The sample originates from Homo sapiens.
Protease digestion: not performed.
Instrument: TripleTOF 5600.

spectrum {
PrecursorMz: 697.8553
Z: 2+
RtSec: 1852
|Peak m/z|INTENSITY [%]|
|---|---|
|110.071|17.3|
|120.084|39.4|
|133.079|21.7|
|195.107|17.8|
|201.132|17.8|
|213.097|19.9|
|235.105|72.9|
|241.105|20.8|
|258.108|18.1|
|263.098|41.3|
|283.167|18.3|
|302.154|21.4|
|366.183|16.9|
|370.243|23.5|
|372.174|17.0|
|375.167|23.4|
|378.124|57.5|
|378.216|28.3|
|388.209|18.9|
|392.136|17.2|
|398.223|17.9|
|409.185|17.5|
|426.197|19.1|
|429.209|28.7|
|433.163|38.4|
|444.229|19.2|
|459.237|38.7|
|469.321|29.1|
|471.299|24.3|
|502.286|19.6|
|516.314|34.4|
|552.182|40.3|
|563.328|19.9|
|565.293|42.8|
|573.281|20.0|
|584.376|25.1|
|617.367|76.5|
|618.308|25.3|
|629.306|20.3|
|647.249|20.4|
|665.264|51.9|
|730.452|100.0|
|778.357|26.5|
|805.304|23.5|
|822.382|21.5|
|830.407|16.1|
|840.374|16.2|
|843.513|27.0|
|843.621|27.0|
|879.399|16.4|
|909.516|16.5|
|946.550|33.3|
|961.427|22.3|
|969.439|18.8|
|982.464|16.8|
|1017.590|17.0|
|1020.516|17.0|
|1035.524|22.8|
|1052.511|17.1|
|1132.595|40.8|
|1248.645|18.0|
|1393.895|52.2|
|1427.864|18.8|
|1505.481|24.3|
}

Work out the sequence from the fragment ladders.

At charge 2+, a precursor m/z of 697.8553 gives a neutral mass of 1393.696 Da.

y-ion ladder, read starting at the C-terminus, from H2O plus a proton (19.018):
y? 388.209: +369.191 = a gap that this step does not resolve
y? 516.314: +128.105 = K
y? 617.367: +101.053 = T
y? 730.452: +113.085 = L/I
y? 946.550: +216.098 = a gap that may be C + L/I (this step gives no order)
y? 1017.590: +71.040 = A
From the final y ion to the whole peptide (MH+): 377.11 = a gap that this step does not resolve

b series, reading in from the N-terminus, initial value a proton (1.007):
b2 263.098: +262.091 = a gap that may be D + F, or M + M (this step gives no order)
b3 378.124: +115.026 = D
b5 552.182: +174.058 = a gap that may be A + C, or S + S (this step gives no order)
b6 665.264: +113.082 = L/I
b7 778.357: +113.093 = L/I
b8 879.399: +101.042 = T
b? 1248.645: +369.246 = a gap that this step does not resolve
Between the last b ion and the whole peptide (MH+ - H2O): 128.05 = Q

Across the two ladders, b 552.182 to the complement of y 946.550: 103.02 = C
Across the two ladders, b 1248.645 to the complement of y 388.209: 241.14 = a gap that may be L/I + Q (this step gives no order)

What the steps support is {262.091}DACLLTK{241.14}Q; they leave the rest open. Each L may be isoleucine.

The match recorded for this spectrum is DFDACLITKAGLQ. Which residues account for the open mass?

- DF: calculated 262.095, observed 262.091
- AGL: calculated 241.143, observed 241.14
Total: 1393.691 Da calculated, 1393.696 Da from the precursor.

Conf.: 0.99
Assigned peaks: 120.08 = imm F | 235.11 = a2 | 263.10 = b2 | 370.24 = internal-KAGL | 378.12 = b3 | 388.21 = y4 | 516.31 = y5 | 552.18 = b5 | 617.37 = y6 | 647.25 = b6-H2O | 665.26 = b6 | 730.45 = y7 | 778.36 = b7 | 843.51 = y8 | 879.40 = b8 | 946.55 = y9 | 1017.59 = y10 | 1132.60 = y11 | 1248.65 = b12